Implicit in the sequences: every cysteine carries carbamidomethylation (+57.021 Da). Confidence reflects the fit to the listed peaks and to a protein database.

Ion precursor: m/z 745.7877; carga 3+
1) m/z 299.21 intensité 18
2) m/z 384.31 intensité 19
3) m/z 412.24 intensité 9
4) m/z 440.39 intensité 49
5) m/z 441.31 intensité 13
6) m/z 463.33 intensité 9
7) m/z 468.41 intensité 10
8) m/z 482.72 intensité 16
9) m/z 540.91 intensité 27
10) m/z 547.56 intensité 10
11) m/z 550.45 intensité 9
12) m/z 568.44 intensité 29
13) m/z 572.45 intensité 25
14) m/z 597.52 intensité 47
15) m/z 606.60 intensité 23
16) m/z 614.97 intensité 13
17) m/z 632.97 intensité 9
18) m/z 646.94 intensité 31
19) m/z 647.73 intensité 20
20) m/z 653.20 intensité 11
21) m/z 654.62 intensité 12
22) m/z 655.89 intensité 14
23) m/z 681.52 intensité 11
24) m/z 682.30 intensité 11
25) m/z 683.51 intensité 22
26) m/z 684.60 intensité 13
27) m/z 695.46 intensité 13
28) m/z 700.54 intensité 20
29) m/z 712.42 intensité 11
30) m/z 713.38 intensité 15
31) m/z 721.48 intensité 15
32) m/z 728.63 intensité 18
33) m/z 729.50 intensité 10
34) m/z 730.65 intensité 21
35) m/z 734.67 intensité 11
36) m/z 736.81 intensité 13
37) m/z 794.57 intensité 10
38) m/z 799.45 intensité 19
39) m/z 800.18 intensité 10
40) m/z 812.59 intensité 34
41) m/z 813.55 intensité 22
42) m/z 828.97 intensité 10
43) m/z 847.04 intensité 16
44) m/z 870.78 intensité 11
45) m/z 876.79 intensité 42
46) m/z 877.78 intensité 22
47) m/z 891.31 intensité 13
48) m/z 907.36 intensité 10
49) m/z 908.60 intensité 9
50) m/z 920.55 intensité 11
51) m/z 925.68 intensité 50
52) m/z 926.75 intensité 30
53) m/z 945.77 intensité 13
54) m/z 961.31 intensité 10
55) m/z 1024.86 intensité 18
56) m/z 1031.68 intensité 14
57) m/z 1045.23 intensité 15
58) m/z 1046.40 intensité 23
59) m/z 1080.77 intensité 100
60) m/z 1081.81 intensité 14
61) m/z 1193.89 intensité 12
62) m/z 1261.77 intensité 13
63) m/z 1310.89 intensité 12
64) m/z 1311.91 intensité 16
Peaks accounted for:
m/z 440.39: y4
m/z 441.31: y4 iso1
m/z 482.72: b9++
m/z 550.45: y5-H2O
m/z 568.44: y5
m/z 597.52: b11-H2O++
m/z 606.60: b11++
m/z 646.94: b12-H2O++
m/z 683.51: y6
m/z 684.60: y6 iso1
m/z 794.57: y7-H2O
m/z 812.59: y7
m/z 813.55: y7 iso1
m/z 870.78: y16++
m/z 876.79: b8
m/z 877.78: b8 iso1
m/z 925.68: y8
m/z 926.75: y8 iso1
m/z 945.77: b9-H2O
m/z 1024.86: y9
m/z 1045.23: b19++
m/z 1193.89: b11-H2O
m/z 1310.89: b12
Peptide candidates:
* LIIRPIAVSFTVLEDKPPVK (prob. 99%)
Modifications: none | Error: +0.5 ppm | Bonds covered: 10 of 19 | Neutral mass: 2234.341 Da

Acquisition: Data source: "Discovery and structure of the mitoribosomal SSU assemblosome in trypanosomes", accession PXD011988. The biological source of the sample is Trypanosoma brucei brucei TREU927. Conditions of this sample: strain: TREU927; material: affinity-purified mitoribosomal small subunit assembly intermediate. Enzymatic digestion was performed using trypsin. Data were collected on LTQ Orbitrap Elite. Expect fragment mass errors of up to 0.5 m/z.